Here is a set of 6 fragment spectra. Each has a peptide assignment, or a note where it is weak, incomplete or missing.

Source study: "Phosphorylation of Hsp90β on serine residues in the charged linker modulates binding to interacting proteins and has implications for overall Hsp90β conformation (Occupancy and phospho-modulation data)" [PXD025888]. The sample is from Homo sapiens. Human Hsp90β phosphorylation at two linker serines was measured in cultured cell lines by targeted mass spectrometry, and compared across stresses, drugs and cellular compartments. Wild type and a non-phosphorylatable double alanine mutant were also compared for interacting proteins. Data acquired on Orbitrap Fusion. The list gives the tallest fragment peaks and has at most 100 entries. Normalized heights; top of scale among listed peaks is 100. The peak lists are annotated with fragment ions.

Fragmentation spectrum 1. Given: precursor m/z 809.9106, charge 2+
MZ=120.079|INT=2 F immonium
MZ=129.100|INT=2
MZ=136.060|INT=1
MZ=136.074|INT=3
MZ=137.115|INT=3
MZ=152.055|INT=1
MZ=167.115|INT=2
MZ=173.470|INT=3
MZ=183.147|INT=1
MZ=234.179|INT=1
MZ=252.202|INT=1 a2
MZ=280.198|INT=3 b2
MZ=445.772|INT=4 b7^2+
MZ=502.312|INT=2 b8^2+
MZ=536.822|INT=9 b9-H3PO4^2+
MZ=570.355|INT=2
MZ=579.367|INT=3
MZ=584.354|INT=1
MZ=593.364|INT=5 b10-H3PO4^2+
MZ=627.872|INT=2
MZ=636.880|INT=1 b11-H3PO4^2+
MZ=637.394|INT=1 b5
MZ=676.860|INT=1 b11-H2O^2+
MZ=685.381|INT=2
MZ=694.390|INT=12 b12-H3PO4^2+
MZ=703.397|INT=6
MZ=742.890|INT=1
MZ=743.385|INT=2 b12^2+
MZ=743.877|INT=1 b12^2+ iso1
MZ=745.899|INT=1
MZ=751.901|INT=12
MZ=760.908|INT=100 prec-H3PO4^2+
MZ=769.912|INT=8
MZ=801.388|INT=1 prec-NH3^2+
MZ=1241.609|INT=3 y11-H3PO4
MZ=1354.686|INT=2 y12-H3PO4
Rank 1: R(+10.01)LPIFSR(+10.01)LS(+79.97)ISDD
Reliability: 0.90
Other candidates: R(+10.01)LPIFS(+79.97)R(+10.01)LSISDD [0.05]
The doubt is over which residue is modified.
Bond coverage: 5 of 12
Observed mass: 1617.807 Da

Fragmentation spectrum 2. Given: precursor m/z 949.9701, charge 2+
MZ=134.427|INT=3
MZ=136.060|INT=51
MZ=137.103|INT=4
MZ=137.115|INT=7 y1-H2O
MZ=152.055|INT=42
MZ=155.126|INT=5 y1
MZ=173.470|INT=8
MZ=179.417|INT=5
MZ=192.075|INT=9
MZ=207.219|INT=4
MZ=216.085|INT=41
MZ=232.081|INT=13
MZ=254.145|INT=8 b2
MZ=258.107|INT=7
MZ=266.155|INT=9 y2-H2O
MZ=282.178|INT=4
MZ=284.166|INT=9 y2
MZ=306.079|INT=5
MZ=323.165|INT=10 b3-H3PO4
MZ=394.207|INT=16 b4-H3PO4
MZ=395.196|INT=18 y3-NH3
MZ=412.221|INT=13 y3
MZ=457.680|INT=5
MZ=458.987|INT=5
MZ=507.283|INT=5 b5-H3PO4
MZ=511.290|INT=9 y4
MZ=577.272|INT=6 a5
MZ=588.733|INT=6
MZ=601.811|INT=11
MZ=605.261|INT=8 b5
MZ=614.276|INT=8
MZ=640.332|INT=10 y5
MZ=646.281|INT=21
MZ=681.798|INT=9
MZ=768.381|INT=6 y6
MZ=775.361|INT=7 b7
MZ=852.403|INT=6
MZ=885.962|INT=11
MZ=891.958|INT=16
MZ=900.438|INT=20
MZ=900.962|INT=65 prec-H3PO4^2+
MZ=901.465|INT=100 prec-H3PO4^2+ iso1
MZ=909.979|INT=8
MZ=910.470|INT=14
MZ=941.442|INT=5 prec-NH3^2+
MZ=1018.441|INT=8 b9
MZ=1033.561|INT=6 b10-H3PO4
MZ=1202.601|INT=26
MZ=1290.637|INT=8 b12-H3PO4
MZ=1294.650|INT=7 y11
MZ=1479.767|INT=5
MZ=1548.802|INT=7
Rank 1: R(+10.01)SS(+79.97)AIGIENIQEVQEK(+8.01)
Reliability: 0.80
Other candidates: R(+10.01)S(+79.97)SAIGIENIQEVQEK(+8.01) [0.15]
The doubt is over which residue is modified.
Observed mass: 1897.926 Da

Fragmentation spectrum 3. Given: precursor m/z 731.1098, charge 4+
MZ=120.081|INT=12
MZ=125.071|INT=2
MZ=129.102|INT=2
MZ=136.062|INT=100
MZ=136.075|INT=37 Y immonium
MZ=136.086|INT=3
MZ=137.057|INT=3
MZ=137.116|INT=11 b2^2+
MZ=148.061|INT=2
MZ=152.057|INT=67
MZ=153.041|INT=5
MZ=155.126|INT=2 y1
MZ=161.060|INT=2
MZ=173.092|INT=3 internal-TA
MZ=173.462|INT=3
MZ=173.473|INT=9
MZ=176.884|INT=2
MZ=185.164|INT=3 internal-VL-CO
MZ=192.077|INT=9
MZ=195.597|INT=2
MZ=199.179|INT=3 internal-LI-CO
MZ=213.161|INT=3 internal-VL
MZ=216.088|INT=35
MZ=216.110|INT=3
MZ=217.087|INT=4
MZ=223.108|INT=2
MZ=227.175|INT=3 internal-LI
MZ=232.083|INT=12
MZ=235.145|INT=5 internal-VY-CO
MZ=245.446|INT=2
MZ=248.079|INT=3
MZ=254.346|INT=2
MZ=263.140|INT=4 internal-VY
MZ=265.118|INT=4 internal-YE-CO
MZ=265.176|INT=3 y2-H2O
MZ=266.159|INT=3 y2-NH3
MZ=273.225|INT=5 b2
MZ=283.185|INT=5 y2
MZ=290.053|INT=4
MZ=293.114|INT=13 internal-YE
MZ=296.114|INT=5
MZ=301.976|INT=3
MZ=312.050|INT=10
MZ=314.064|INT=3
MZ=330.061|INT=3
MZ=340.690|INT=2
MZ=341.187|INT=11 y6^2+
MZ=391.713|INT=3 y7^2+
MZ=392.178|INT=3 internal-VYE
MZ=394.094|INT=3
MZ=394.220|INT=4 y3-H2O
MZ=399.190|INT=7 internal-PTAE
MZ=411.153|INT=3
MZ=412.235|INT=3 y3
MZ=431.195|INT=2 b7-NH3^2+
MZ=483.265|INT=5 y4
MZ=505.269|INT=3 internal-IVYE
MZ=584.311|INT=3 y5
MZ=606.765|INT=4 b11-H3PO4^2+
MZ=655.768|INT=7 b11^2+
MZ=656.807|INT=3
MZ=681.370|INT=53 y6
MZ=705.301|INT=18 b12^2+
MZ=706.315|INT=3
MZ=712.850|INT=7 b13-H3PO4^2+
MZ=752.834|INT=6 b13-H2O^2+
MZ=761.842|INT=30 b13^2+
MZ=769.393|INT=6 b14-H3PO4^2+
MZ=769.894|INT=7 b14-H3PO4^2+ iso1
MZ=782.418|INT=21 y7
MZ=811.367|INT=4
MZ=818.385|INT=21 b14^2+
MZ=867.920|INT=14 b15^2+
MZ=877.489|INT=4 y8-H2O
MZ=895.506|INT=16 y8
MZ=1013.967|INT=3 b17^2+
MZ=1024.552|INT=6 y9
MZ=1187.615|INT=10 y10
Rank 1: K(+8.01)K(+8.01)PEDS(+79.97)PSDDDVLIVYELTPTAEQK(+8.01)
Reliability: 0.80
Other candidates: K(+8.01)K(+8.01)PEDSPS(+79.97)DDDVLIVYELTPTAEQK(+8.01) [0.15]
The doubt is over which residue is modified.
Observed mass: 2920.410 Da

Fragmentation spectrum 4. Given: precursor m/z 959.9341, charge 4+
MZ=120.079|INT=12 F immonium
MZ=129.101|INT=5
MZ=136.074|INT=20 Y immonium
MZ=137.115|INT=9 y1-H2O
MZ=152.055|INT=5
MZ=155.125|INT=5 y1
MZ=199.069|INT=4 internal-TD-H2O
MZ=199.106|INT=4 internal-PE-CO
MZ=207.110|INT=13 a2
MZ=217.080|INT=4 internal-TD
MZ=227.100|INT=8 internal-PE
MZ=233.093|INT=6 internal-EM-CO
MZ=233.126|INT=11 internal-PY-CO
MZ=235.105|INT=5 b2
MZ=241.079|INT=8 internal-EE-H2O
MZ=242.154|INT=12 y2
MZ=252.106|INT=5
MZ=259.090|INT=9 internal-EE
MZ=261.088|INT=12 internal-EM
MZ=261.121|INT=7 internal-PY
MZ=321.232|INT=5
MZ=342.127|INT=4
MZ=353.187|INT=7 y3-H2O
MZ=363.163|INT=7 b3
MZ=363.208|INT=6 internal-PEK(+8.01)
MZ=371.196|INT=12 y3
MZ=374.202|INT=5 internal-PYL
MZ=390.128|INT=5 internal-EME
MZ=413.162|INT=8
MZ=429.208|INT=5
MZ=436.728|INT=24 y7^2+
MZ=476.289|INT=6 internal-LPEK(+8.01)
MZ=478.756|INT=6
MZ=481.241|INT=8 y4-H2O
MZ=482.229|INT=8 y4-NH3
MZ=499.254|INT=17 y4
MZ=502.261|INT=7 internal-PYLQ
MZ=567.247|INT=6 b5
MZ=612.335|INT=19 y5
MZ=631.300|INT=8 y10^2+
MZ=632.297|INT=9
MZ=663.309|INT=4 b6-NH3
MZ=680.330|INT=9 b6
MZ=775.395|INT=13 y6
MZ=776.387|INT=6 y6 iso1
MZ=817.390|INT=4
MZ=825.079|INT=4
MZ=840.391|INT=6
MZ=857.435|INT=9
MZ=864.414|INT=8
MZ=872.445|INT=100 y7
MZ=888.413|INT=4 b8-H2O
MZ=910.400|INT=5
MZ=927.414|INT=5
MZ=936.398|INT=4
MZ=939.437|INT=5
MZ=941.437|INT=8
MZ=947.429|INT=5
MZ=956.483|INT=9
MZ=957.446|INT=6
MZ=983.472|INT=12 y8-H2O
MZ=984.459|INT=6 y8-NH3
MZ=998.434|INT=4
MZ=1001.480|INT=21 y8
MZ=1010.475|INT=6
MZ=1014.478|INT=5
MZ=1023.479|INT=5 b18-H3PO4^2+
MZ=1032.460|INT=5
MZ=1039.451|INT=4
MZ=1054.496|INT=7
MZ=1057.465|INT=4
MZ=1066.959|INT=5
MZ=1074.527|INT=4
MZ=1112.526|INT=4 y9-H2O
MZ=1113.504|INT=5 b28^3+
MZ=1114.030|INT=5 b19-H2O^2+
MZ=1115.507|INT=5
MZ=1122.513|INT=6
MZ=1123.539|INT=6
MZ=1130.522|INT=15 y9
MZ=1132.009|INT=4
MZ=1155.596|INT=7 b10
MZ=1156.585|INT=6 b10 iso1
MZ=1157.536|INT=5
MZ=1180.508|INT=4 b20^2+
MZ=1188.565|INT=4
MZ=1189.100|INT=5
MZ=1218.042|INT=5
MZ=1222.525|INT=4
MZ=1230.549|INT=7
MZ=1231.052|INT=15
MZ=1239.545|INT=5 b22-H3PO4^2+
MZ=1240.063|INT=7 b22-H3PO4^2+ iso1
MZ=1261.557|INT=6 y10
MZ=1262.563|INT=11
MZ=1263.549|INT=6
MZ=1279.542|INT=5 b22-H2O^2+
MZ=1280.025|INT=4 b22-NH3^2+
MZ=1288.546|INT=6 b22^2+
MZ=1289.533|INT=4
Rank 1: YAQGFLPEK(+8.01)LPQQDHT(+79.97)TTTDSEMEEPYLQESK(+8.01)
Reliability: 0.25
Other candidates: YAQGFLPEK(+8.01)LPQQDHTTT(+79.97)TDSEMEEPYLQESK(+8.01) [0.20]; YAQGFLPEK(+8.01)LPQQDHTT(+79.97)TTDSEMEEPYLQESK(+8.01) [0.20]; YAQGFLPEK(+8.01)LPQQDHTTTTDS(+79.97)EMEEPYLQESK(+8.01) [0.20]
The doubt is over which residue is modified.
Observed mass: 3835.707 Da

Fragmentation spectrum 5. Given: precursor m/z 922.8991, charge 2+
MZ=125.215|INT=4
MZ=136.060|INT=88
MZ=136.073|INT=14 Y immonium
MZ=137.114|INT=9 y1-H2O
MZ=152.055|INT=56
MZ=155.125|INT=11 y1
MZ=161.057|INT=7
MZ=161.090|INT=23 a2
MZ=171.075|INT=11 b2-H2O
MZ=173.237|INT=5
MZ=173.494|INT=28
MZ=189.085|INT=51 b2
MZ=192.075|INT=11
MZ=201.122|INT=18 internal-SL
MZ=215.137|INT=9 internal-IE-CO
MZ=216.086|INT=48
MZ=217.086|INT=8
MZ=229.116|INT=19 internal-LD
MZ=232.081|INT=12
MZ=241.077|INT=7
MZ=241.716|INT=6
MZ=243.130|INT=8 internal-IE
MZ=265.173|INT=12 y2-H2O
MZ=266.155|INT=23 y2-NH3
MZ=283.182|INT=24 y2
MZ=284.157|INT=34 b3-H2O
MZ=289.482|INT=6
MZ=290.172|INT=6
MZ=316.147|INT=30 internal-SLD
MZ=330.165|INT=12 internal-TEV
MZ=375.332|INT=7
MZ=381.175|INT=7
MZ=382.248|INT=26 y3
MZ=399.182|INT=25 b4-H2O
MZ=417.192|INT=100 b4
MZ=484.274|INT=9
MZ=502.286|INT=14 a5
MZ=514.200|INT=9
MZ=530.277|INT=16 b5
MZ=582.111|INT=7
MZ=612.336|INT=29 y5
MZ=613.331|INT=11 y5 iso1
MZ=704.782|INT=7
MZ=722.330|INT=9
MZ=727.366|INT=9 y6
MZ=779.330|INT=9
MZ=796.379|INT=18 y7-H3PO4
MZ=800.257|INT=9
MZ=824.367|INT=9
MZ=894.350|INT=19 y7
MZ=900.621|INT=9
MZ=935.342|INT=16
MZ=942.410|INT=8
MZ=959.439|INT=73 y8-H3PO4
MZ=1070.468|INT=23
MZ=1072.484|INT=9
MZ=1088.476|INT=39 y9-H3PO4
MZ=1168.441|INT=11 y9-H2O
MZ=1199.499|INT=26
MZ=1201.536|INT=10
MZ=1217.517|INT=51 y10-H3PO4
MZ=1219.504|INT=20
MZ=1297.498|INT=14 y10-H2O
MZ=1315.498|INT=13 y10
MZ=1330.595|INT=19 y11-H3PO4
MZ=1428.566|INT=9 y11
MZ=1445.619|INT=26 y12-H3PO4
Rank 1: TSLDIEEYS(+79.97)DTEVQK(+8.01)
Reliability: 0.99
Other candidates: n/a
Bond coverage: 9 of 14
Observed mass: 1843.784 Da

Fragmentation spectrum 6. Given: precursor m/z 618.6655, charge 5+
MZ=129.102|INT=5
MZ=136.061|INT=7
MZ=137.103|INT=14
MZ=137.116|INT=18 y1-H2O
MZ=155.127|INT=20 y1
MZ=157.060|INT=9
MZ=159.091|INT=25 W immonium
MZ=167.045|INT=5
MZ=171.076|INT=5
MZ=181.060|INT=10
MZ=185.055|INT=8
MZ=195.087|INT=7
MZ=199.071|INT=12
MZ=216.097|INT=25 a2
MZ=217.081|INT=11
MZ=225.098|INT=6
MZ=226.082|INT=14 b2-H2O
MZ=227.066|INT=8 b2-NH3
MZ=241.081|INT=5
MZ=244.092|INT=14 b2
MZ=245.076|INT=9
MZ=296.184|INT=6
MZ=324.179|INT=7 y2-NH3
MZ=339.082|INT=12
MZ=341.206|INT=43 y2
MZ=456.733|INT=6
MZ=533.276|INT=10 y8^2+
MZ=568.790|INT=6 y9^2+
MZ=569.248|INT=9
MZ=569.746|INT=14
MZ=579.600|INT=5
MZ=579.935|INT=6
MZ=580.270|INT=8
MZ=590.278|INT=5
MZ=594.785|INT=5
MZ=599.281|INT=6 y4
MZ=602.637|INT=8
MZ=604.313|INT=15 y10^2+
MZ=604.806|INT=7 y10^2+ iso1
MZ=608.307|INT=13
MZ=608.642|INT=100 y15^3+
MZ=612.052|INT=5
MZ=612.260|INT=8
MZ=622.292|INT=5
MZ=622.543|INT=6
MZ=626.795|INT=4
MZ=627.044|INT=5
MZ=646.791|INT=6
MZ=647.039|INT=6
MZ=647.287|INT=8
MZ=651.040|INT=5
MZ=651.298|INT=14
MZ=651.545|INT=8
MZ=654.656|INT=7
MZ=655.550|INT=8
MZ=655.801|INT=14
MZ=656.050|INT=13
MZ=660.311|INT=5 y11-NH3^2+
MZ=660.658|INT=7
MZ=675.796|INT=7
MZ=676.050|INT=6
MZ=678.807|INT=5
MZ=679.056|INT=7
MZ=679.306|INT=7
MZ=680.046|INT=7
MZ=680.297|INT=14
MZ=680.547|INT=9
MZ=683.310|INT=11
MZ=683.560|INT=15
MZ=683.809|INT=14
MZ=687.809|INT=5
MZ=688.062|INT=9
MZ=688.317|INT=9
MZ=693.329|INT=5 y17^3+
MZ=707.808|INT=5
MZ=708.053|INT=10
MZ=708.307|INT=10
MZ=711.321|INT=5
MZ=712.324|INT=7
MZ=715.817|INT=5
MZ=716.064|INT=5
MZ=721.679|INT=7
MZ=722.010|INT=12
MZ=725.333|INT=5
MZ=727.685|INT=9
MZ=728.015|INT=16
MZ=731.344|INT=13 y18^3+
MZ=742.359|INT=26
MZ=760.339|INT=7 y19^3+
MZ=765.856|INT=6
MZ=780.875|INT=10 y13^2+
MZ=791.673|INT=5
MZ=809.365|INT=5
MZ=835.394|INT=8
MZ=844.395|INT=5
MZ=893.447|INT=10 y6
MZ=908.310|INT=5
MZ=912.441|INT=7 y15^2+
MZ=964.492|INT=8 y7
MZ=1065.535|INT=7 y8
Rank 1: NEEDEGHSNSS(+79.97)PR(+10.01)HSEAATAQR(+10.01)EEWK(+8.01)
Reliability: 0.60
Other candidates: NEEDEGHS(+79.97)NSSPR(+10.01)HSEAATAQR(+10.01)EEWK(+8.01) [0.20]; NEEDEGHSNS(+79.97)SPR(+10.01)HSEAATAQR(+10.01)EEWK(+8.01) [0.15]
The doubt is over which residue is modified.
Observed mass: 3088.291 Da